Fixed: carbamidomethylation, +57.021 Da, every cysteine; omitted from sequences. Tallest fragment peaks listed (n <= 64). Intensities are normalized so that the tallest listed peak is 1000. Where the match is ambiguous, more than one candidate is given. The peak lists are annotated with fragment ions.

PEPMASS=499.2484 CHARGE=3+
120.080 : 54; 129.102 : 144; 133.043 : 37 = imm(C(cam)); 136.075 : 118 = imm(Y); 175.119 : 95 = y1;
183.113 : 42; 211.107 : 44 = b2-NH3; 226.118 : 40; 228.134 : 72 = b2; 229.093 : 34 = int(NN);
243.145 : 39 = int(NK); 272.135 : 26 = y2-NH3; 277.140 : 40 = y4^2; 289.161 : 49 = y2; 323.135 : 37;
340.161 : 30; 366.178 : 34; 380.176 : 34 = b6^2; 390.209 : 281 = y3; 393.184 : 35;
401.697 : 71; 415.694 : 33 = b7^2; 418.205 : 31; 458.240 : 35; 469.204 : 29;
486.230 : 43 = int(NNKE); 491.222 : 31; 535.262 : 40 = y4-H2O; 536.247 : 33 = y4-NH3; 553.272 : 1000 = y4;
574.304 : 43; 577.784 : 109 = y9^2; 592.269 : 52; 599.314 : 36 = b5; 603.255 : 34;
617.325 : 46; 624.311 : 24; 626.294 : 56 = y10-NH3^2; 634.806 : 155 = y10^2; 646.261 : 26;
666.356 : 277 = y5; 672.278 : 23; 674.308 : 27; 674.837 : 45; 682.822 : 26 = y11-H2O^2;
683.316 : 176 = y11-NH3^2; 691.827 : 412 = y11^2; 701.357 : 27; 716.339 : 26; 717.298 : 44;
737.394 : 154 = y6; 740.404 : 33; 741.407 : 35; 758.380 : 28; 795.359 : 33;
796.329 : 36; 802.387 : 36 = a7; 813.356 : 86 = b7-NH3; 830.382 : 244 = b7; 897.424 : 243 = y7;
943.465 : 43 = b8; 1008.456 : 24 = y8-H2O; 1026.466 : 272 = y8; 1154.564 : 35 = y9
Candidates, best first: {"INNKECAIYTNR": "very strong, 99%"}
Modifications: only the fixed ones | Precursor error: -1.0 ppm | Cleavages seen: 11 of 11 | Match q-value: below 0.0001 | Source protein: Sperm-associated antigen 1 (SPAG1, Q07617) | Location: 652-663 | Protein's organism: Homo sapiens | Precursor neutral mass: 1494.723 Da

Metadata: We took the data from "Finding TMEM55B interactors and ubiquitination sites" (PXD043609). Sample source (organism): Homo sapiens. Sample details: strain: U2OS; material: cells; genotype: overexpression of TMEM55B-GFP; extract: GFP immunoprecipitation, gel bands. The proteins had been digested by trypsin. Instrument: Orbitrap Fusion Lumos, HCD.